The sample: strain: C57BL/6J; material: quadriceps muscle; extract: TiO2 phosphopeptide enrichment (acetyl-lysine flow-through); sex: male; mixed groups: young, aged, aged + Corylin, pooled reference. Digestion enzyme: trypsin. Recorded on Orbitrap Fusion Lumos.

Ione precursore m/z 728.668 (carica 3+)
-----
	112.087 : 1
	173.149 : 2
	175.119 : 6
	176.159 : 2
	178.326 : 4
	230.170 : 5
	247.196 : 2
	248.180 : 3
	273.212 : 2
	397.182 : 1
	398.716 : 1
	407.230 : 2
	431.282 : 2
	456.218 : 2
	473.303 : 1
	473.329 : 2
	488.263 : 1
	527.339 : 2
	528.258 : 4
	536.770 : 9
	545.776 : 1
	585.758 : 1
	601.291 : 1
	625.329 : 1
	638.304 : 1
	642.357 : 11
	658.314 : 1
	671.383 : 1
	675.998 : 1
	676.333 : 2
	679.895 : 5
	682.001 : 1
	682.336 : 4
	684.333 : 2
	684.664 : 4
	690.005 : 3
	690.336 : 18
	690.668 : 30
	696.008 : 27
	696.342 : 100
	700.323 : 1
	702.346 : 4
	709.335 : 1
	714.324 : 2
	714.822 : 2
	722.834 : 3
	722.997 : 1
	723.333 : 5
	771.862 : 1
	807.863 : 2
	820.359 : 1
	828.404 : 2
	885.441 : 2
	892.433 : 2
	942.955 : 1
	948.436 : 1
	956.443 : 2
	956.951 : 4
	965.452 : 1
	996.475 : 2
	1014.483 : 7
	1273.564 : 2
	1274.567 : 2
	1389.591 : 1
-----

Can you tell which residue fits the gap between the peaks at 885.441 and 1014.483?
The step is 129.042; glutamate (E) has residue mass 129.043 and matches it.

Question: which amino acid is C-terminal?
Arginine, written R.

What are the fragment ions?
696.008,p-H3PO4³⁺
642.357,y5
536.770,b8-H3PO4²⁺
1014.483,y8
175.119,y1
230.170,cleaved tag
956.951,b15-H3PO4²⁺+i
722.834,b11-H3PO4²⁺
885.441,y7
956.443,b15-H3PO4²⁺
1274.567,y11+i
1273.564,y11
456.218,b5²⁺
996.475,y8-H2O
407.230,b5-H3PO4²⁺
585.758,b8²⁺
658.314,b10-H3PO4²⁺
601.291,b9-H3PO4²⁺
473.303,b2
112.087,immonium R-NH3
722.997,p-NH3³⁺
625.329,y5-NH3

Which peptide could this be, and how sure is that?
1. (tmt)-SRS(ph)RDSGDENEPIQER (90%)
2. (tmt)-S(ph)RSRDSGDENEPIQER (10%)
Same sequence; the site is what is uncertain.